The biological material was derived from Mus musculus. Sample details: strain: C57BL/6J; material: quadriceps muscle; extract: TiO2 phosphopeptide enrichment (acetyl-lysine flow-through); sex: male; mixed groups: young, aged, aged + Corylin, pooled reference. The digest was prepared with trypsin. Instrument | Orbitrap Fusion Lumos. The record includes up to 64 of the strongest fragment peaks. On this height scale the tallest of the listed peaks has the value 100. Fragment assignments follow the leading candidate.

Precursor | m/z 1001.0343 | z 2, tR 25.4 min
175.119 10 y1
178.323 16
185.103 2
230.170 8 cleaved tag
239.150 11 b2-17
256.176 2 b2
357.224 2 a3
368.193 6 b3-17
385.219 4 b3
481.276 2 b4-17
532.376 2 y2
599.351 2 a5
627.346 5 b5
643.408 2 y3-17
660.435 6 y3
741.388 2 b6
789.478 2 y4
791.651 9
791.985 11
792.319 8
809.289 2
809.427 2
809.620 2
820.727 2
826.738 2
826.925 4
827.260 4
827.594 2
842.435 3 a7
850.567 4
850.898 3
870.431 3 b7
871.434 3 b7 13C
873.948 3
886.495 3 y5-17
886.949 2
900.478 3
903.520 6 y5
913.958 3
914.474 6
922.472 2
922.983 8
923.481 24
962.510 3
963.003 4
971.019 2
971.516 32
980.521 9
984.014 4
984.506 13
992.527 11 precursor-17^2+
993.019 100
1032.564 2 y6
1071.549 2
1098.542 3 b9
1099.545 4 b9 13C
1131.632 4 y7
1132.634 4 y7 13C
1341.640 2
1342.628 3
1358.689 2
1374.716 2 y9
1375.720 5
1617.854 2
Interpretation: VRELENEVENEQK[TMT6plex]R
Confidence: 99%
Modified residues: a TMT 6/10/11-plex tag on K13; Bonds covered: 11 of 13; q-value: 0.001; Species: Mus musculus